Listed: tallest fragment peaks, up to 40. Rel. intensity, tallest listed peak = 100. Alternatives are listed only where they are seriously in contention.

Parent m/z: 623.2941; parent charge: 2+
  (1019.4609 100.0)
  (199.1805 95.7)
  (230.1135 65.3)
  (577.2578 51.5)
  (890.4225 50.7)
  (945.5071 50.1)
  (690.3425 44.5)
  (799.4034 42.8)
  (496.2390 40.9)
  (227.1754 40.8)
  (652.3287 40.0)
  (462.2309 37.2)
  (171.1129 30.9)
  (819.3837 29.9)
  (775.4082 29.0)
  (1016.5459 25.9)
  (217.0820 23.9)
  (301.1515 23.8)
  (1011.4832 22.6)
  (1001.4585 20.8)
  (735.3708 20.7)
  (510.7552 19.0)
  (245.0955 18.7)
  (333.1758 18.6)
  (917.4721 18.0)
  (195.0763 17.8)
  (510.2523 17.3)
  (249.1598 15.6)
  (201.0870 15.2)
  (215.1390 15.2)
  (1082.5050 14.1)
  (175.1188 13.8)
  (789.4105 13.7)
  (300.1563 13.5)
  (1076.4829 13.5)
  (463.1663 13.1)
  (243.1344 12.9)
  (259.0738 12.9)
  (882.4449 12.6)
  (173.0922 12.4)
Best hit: VAEM[Oxidation]FGVYGEK
How sure: high
Chemical formula: C56H84N12O18S
Monoisotopic mass: 1244.5747 Da
Cleavages seen: 6 of 10
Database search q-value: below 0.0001
Protein match: thioredoxin-dependent peroxiredoxin (aq_495, O66785)
Location: 101-111
Peak annotations: b2 at 171.1129, b3 at 300.1563, y3 at 333.1758, y4 at 496.2390, y6 at 652.3287, y7 at 799.4034, y9-CH4SO at 1011.4832

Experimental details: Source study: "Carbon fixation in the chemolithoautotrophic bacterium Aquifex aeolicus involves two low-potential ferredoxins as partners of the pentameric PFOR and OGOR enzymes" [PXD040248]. This sample is of Aquifex aeolicus origin. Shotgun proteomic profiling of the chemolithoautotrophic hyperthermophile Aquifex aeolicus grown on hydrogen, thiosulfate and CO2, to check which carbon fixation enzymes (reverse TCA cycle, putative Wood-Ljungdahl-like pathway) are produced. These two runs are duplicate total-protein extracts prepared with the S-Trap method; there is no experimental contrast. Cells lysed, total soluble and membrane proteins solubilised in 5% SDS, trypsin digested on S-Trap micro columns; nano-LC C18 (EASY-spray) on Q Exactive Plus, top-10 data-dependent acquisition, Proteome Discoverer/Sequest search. Recorded for this sample: strain: VF5; material: cells; medium: SME mineral medium with thiosulfate under H2/CO2; time: late exponential phase; extract: total protein extract (5% SDS), S-Trap digestion. Digestion enzyme: trypsin. Fragmentation used: HCD.